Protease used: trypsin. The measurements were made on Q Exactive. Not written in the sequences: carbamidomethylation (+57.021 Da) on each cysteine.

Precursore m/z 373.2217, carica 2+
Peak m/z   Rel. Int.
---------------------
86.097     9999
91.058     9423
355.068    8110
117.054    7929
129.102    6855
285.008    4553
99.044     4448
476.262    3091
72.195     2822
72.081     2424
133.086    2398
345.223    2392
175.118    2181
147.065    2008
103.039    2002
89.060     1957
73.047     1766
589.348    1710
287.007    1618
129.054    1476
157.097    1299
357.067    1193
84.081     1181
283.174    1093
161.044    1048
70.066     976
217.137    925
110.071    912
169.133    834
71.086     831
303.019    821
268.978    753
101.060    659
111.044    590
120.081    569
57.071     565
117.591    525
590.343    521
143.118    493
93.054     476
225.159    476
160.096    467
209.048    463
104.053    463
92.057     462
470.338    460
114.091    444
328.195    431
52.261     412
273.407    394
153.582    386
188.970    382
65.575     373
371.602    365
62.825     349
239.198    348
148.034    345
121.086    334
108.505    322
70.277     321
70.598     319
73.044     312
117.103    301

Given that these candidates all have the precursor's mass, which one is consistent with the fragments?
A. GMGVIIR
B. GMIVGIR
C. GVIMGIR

Selected: C, GVIMGIR. Number of matched b and y ions: 1 for A, 2 for B and 5 for C.

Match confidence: 90%
Fragment matches:
175.118 y1
345.223 y3
476.262 y4
589.348 y5
157.097 b2
328.195 y3-NH3
129.102 a2
72.081 V immonium
86.097 L/I immonium
104.053 M immonium